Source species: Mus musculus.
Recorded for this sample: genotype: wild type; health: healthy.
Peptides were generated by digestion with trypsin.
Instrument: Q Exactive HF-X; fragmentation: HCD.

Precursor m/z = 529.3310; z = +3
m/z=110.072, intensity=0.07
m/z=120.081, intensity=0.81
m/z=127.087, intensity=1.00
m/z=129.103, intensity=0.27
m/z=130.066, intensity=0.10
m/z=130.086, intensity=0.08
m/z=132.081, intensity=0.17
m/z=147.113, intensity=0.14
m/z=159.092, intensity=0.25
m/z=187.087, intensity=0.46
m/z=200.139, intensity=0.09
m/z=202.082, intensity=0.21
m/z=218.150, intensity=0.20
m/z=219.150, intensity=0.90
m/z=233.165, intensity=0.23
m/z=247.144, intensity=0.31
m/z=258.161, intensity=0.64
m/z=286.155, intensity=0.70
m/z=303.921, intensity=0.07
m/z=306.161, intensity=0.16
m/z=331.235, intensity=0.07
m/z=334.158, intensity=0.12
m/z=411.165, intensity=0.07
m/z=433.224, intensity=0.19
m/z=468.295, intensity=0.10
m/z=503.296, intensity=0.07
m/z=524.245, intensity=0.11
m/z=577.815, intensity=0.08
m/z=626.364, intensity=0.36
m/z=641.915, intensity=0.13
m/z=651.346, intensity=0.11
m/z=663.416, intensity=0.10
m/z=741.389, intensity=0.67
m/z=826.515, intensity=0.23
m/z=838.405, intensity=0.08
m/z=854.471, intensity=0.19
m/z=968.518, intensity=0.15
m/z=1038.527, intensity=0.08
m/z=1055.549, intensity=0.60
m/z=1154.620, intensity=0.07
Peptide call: [Carbamyl]-LFTKVKPLLQVTR
Match confidence: 0.25
Next best: LFTKVK[Carbamyl]PLLQVTR - 0.05
Too few site-determining ions to place the modification firmly.
Precursor neutral mass: 1584.971 Da
Interpreted peaks (top candidate): 503.30 = y4; 826.52 = y7; 641.92 = y11++; 258.16 = y2-H2O; 286.16 = b2-H2O; 129.10 = a1; 120.08 = Imm-F